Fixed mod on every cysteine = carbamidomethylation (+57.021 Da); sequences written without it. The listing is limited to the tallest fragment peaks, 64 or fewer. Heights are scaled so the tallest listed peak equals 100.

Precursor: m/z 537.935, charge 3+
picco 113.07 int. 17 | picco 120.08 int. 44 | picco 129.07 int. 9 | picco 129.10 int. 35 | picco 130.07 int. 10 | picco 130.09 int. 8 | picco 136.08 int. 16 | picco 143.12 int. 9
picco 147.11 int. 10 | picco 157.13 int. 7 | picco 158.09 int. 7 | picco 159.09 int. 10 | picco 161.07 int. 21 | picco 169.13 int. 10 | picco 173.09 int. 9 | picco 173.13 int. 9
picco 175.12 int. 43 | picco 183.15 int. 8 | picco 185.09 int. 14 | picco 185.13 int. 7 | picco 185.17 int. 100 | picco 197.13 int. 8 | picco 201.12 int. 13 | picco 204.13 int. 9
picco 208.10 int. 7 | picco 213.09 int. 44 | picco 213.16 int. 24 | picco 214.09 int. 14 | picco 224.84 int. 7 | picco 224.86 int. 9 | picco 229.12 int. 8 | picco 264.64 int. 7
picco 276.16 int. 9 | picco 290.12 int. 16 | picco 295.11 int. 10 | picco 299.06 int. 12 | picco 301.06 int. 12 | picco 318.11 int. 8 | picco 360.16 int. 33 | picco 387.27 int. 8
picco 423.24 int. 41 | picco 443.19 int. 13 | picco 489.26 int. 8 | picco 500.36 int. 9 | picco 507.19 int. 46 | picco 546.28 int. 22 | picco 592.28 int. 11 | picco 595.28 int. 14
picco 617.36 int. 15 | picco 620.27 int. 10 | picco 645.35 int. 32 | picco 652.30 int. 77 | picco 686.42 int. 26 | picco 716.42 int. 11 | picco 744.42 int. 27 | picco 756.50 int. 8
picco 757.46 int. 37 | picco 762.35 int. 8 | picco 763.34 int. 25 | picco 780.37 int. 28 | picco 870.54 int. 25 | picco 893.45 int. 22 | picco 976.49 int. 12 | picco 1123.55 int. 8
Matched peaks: 175.12 y1 +R; 276.16 y2 +T; 423.24 y3 +F; 595.28 y5 +GD; 652.30 y6 +G; 780.37 y7 +Q; 893.45 y8 +L; 213.16 b2 +VI; 158.09 y1-NH3; 762.35 y7-H2O; 763.34 y7-NH3; 976.49 y9-CH4SO; 1123.55 y10-CH4SO; 185.17 a2; 360.16 PDF internal; 507.19 PDFM(ox) internal; 620.27 PDFM(ox)L internal; 120.08 immonium F
First choice: VIPDFM(ox)LQGGDFTR [confident]
Modifications: oxidation on M6; Molecular formula: C72H110N18O22S; Share of listed intensity explained: 46%; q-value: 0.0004; Stretches of unproven order: V1-I2, P3-M6, G10-D11
Probably co-isolated: RFGGQVVLAGEILVR, charge 3, m/z 538.66; its peaks: 387.27 y3; 500.36 y4; 546.28 b5; 645.35 b6; 686.42 y6; 744.42 b7; 757.46 y7; 870.54 y8

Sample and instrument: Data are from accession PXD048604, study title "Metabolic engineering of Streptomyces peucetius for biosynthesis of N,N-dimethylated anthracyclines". The sample is from Streptomyces peucetius subsp. caesius. The proteins underwent trypsin digestion. For these measurements the instrument was Q Exactive HF and fragmentation was done by HCD.